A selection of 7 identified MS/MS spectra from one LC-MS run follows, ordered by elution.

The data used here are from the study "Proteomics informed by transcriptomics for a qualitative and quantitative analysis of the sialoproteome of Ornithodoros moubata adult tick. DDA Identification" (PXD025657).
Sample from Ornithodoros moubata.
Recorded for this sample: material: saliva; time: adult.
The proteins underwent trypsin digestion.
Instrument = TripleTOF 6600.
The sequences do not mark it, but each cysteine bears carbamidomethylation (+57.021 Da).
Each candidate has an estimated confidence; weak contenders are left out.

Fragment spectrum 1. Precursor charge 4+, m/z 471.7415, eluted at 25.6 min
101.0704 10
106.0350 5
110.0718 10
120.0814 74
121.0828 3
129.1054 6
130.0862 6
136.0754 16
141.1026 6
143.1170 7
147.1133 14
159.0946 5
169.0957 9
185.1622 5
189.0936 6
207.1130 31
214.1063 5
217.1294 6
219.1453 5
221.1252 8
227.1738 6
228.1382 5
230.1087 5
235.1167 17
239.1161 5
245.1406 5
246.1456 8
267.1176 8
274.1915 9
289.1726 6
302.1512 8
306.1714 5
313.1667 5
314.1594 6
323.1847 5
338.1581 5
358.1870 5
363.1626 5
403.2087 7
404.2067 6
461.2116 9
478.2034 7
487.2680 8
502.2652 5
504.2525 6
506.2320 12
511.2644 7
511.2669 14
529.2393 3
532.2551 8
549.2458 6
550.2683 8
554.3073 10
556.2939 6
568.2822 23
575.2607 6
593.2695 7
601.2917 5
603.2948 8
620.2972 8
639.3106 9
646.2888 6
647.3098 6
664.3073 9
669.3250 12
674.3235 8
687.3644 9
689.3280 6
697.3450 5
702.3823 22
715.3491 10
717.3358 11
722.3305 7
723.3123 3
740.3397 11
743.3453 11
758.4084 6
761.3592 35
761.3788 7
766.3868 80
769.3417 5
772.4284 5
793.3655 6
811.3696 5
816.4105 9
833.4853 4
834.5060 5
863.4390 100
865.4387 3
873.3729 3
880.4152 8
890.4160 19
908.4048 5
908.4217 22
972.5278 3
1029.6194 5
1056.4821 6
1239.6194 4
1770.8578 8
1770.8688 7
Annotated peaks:
m/z 101.0704: immonium Q
m/z 110.0718: immonium H
m/z 120.0814: immonium F
m/z 121.0828: immonium F isotope
m/z 130.0862: y1-NH3
m/z 147.1133: y1
m/z 403.2087: int(PAPH)
m/z 478.2034: int(PDHQ)
m/z 511.2644: b10++
m/z 532.2551: int(PAPHE)
m/z 549.2458: int(PDHQA)
m/z 554.3073: y5
m/z 575.2607: int(PPDHQ)
m/z 593.2695: int(PHEAAS)
m/z 603.2948: int(PAPHEA)
m/z 669.3250: y6
m/z 766.3868: y7
m/z 793.3655: y15-NH3++
m/z 863.4390: y8
m/z 1239.6194: y12
m/z 1770.8578: y17
Sequence: LPAPHEAASFPPDHQAAK - 90%
Elemental formula: C85H126N24O25 | Cleavages seen: 7 of 17 | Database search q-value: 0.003 | Neutral mass: 1882.937 Da | Order taken from the database: P2-E6, A7-F10, H14-A17

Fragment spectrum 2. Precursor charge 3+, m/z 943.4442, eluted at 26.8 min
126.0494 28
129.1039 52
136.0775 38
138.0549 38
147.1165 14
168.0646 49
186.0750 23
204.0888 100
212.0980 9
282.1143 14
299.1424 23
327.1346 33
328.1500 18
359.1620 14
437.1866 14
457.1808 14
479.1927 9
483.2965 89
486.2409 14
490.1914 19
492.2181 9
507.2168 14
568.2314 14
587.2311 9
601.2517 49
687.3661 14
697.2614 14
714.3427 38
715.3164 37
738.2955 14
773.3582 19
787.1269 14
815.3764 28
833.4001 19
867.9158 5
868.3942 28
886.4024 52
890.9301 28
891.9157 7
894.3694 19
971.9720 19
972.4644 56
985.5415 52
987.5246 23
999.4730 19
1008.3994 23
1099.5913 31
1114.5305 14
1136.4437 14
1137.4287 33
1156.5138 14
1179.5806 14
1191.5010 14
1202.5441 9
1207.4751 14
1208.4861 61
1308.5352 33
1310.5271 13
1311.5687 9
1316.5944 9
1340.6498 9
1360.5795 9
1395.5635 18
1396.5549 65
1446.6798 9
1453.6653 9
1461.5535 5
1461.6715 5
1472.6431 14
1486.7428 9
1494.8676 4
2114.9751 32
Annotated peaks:
m/z 129.1039: y1-H2O
m/z 136.0775: immonium Y
m/z 328.1500: int(PTE)
m/z 483.2965: y5
m/z 601.2517: b5
m/z 714.3427: b6
m/z 815.3764: b7
m/z 868.3942: b8-H2O
m/z 886.4024: b8
m/z 971.9720: y17++
m/z 985.5415: y9
m/z 1099.5913: y10
m/z 1114.5305: y20++
m/z 1340.6498: y12-NH3
m/z 1486.7428: y13
m/z 2114.9751: y19
Sequence: (ac)-ADDKEITAPTEEEEENPNYKPPAAK - 90%
Elemental formula: C121H186N30O48 | Cleavages seen: 8 of 24 | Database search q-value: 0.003 | Neutral mass: 2827.311 Da | Order taken from the database: A1-E5, P9-E12, P17-K20, P21-K25

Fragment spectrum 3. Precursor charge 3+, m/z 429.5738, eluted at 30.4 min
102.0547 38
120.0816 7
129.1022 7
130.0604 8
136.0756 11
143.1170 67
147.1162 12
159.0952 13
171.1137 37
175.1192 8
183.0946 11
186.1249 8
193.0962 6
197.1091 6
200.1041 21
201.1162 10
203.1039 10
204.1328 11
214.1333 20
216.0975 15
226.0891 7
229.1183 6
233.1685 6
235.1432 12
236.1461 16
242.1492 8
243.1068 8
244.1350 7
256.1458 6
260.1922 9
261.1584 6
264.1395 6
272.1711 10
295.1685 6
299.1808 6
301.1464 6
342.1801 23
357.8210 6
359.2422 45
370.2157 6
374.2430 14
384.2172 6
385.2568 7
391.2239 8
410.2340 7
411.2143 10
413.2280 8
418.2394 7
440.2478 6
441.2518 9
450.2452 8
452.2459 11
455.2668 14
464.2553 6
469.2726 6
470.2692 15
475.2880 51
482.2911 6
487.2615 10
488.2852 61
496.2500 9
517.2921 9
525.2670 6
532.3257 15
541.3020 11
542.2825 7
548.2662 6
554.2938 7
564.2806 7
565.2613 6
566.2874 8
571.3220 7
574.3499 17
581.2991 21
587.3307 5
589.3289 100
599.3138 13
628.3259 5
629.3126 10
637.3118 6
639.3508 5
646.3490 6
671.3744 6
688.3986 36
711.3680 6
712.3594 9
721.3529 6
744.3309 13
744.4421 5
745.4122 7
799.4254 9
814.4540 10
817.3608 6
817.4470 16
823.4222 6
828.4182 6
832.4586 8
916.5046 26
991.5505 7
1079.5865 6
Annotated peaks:
m/z 102.0547: immonium E
m/z 175.1192: y1
m/z 186.1249: a2
m/z 295.1685: y5++
m/z 342.1801: b3
m/z 359.2422: y3
m/z 455.2668: b4
m/z 470.2692: y4-H2O
m/z 488.2852: y4
m/z 571.3220: y5-H2O
m/z 581.2991: b6-H2O
m/z 589.3289: y5
m/z 599.3138: b6
m/z 671.3744: y6-NH3
m/z 688.3986: y6
m/z 799.4254: b8
m/z 814.4540: y8-H2O
m/z 832.4586: y8
Sequence: VNQIGSVTEAIR - 99%
Elemental formula: C54H95N17O19 | Cleavages seen: 7 of 11 | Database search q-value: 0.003 | Neutral mass: 1285.700 Da | Order taken from the database: V1-Q3, G5-S6, A10-I11

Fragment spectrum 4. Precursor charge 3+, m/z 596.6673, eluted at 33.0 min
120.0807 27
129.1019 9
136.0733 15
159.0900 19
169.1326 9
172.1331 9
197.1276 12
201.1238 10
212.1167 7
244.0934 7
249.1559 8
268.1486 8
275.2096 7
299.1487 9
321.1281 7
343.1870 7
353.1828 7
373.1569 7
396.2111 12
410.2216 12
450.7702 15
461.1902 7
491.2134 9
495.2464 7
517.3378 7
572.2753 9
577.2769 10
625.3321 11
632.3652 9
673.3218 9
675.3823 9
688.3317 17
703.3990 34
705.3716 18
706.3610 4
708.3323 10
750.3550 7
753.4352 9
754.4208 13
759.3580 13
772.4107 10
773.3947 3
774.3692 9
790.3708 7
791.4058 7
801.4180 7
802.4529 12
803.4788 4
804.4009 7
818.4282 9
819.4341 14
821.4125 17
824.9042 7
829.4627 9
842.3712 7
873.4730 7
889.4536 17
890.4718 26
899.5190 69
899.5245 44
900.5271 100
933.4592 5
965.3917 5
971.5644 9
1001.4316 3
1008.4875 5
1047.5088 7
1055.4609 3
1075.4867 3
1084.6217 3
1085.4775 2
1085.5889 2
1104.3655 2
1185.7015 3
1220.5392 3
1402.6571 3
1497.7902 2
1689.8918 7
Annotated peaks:
m/z 120.0807: immonium F
m/z 129.1019: y1-H2O
m/z 275.2096: y2
m/z 353.1828: b6++
m/z 517.3378: y4
m/z 632.3652: y5
m/z 688.3317: b6-NH3
m/z 703.3990: y6
m/z 801.4180: b7-NH3
m/z 802.4529: y7
m/z 818.4282: b7
m/z 899.5190: y8
m/z 1085.5889: b10
Sequence: VDKNFTLAPVADELKK - 99%
Elemental formula: C81H134N20O25 | Cleavages seen: 8 of 15 | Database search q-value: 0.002 | Neutral mass: 1786.980 Da | Order taken from the database: V1-T6, E13-L14

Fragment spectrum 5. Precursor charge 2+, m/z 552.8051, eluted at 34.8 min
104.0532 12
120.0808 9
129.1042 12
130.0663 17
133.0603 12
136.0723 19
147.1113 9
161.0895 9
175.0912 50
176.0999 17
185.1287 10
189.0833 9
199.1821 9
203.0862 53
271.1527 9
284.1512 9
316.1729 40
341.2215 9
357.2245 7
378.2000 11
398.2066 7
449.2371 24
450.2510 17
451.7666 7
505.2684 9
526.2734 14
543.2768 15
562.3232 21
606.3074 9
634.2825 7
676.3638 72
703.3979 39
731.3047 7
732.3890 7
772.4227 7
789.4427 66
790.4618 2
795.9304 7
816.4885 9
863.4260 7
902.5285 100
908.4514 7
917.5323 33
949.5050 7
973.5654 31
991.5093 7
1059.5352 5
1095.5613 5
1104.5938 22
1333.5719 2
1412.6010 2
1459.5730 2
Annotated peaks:
m/z 104.0532: immonium M
m/z 129.1042: y1-H2O
m/z 147.1113: y1
m/z 175.0912: a2
m/z 185.1287: int(AL)
m/z 203.0862: b2
m/z 316.1729: b3
m/z 341.2215: int(LLN)
m/z 378.2000: y4
m/z 449.2371: y5
m/z 451.7666: y9++
m/z 526.2734: b5-NH3
m/z 562.3232: y6
m/z 676.3638: y7
m/z 772.4227: y8-NH3
m/z 789.4427: y8
m/z 902.5285: y9
m/z 973.5654: y10
Sequence: MALLNIASSGK - 99%
Elemental formula: C47H85N13O15S | Cleavages seen: 8 of 10 | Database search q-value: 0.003 | Neutral mass: 1103.596 Da | Order taken from the database: S8-G10

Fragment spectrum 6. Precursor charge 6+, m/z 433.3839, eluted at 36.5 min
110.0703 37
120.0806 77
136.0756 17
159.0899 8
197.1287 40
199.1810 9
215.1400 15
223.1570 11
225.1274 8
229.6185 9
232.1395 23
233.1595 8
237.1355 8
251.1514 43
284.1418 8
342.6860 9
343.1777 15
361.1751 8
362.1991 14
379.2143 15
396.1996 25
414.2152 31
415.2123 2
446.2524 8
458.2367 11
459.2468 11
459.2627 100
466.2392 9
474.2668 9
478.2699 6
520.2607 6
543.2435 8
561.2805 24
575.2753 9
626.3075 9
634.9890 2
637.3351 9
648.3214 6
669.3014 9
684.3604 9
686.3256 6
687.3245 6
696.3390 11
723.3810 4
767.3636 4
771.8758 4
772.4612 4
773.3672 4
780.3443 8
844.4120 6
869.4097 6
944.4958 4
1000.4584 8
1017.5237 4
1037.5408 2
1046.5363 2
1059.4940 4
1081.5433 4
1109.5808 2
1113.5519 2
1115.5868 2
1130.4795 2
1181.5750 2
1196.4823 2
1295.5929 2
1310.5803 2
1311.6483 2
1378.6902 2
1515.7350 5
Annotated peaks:
m/z 110.0703: immonium H
m/z 120.0806: immonium F
m/z 136.0756: immonium Y
m/z 159.0899: immonium W
m/z 223.1570: a2
m/z 229.6185: y4++
m/z 232.1395: y2
m/z 237.1355: int(VH)
m/z 251.1514: b2
m/z 284.1418: int(PW)
m/z 343.1777: y3-H2O
m/z 396.1996: b3-H2O
m/z 414.2152: b3
m/z 458.2367: y4
m/z 561.2805: b4
m/z 669.3014: y6-NH3
m/z 686.3256: y6
m/z 771.8758: b12-H2O++
m/z 844.4120: b6
m/z 1017.5237: y9-H2O
m/z 1378.6902: y12
m/z 1515.7350: y13
Sequence: HLYFPWVHHVEDLHVNNPEGR - 90%
Elemental formula: C120H167N35O31 | Cleavages seen: 9 of 20 | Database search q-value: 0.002 | Neutral mass: 2594.260 Da | Order taken from the database: H1-L2, P5-W6, V7-H8, V10-V15, P18-E19, G20-R21

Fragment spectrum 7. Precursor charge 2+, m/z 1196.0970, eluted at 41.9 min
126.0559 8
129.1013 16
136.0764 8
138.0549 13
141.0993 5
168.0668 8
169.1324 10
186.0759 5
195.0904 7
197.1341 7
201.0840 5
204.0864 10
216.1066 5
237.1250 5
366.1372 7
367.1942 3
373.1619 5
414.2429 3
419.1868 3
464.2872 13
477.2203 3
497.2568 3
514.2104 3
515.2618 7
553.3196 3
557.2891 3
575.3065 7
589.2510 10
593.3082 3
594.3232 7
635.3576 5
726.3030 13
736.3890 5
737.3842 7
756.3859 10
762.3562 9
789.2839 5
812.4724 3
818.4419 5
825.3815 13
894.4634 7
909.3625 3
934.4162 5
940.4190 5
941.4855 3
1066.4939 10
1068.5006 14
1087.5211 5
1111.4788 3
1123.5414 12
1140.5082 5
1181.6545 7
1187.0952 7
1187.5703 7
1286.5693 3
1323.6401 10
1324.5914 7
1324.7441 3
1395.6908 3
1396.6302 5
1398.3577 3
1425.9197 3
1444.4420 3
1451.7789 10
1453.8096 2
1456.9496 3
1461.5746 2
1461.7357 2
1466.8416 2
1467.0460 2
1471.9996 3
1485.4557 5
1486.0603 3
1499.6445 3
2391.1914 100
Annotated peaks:
m/z 129.1013: y1-H2O
m/z 136.0764: immonium Y
m/z 464.2872: y4
m/z 589.2510: b5
m/z 726.3030: b6
m/z 756.3859: y6
m/z 825.3815: b7
m/z 940.4190: b8
m/z 1066.4939: b19++
m/z 1181.6545: y10
m/z 1187.0952: prec-H2O++
m/z 1187.5703: prec-NH3++
m/z 1323.6401: b12
m/z 1451.7789: y13
m/z 2391.1914: prec
Sequence: SEEKDHVDQAALQAIYEGFIK - 90%
Elemental formula: C106H163N27O36 | Cleavages seen: 9 of 20 | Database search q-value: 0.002 | Neutral mass: 2390.179 Da | Order taken from the database: S1-D5, Q9-A11, Q13-I15, Y16-E17, G18-F19, I20-K21